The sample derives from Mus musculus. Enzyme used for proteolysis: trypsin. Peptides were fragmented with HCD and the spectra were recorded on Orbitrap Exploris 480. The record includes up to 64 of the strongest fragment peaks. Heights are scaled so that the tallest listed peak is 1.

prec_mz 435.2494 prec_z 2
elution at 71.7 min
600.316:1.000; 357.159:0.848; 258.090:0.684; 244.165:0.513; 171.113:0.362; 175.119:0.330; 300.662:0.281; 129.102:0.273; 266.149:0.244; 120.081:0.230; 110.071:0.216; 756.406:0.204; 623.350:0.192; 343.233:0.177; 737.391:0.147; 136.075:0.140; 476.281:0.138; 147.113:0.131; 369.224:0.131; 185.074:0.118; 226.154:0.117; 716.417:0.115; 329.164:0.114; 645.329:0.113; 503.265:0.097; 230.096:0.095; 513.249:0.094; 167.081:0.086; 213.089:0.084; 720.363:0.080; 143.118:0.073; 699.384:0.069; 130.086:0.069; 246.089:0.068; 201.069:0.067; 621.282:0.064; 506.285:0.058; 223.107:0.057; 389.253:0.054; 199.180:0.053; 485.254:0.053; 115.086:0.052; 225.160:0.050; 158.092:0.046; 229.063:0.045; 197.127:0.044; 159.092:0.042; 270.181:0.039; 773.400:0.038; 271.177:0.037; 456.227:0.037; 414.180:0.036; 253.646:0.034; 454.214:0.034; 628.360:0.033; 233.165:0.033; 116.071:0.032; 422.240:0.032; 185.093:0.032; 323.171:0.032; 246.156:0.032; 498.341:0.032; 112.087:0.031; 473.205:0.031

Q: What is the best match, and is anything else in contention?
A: LGVPC(+57.02)VPK
Probability correct: 99%

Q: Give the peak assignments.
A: 129.102 is y1-H2O | 130.086 is y1-NH3 | 143.118 is a2 | 147.113 is y1 | 171.113 is b2 | 226.154 is y2-H2O | 244.165 is y2 | 270.181 is b3 | 300.662 is y5++ | 343.233 is y3 | 357.159 is int. VPC(+57.02) | 414.180 is int. GVPC(+57.02) | 454.214 is int. PC(+57.02)VP | 456.227 is int. VPC(+57.02)V | 485.254 is y4-H2O | 503.265 is y4 | 600.316 is y5 | 699.384 is y6 | 756.406 is y7

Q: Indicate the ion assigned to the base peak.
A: The identity of the m/z 600.316 peak is y5: the last 5 residues (PCVPK), charge 1+.